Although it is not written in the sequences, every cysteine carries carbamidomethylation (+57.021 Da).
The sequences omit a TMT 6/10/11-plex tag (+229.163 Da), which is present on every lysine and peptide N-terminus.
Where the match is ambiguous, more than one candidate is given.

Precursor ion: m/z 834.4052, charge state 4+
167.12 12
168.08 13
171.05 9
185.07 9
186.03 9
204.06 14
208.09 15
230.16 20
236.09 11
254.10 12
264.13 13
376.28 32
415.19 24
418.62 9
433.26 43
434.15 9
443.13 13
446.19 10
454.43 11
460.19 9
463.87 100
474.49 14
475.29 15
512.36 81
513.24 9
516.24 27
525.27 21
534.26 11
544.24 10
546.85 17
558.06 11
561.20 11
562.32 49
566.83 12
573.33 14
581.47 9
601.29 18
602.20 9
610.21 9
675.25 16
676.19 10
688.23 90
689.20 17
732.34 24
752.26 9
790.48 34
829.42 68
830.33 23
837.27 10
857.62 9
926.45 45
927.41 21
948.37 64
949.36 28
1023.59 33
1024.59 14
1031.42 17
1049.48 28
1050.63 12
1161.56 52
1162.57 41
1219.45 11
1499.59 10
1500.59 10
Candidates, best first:
  DVEDFITTSFDSQETLSS(+79.97)PPPGLEGK (tentative)
  DVEDFITTS(+79.97)FDSQETLSSPPPGLEGK (doubtful)
  DVEDFITT(+79.97)SFDSQETLSSPPPGLEGK (doubtful)
  DVEDFITTSFDSQETLS(+79.97)SPPPGLEGK (doubtful)
Observed mass: 3333.592 Da
Annotated peaks (first sequence): 376.28 is y1 | 433.26 is y2 | 562.32 is y3 | 675.25 is y4 | 732.34 is y5 | 829.42 is y6 | 926.45 is y7 | 463.87 is y7++ | 1023.59 is y8 | 512.36 is y8++ | 573.33 is b3 | 688.23 is b4 | 948.37 is b6 | 1499.59 is b11 | 544.24 is y3-H2O | 546.85 is y9-H3PO4++ | 1031.42 is b7-H2O | 1219.45 is b9-H2O | 415.19 is y2-H2O or y6++ | 1049.48 is b7 or y17++ | 434.15 is y2 13C | 689.20 is b4 13C | 830.33 is y6 13C | 927.41 is y7 13C | 949.36 is b6 13C | 1024.59 is y8 13C | 1500.59 is b11 13C

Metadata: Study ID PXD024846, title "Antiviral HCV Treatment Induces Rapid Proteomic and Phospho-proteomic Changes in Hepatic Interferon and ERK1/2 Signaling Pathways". Source species: Homo sapiens. Experimental condition: material: liver biopsy; clinical group: chronic hepatitis C virus infection; treatment: before and after direct-acting antiviral therapy mixed in TMT plex. Acquisition was done on Orbitrap Fusion. Fragment masses are of low resolution, good to about 0.5 m/z.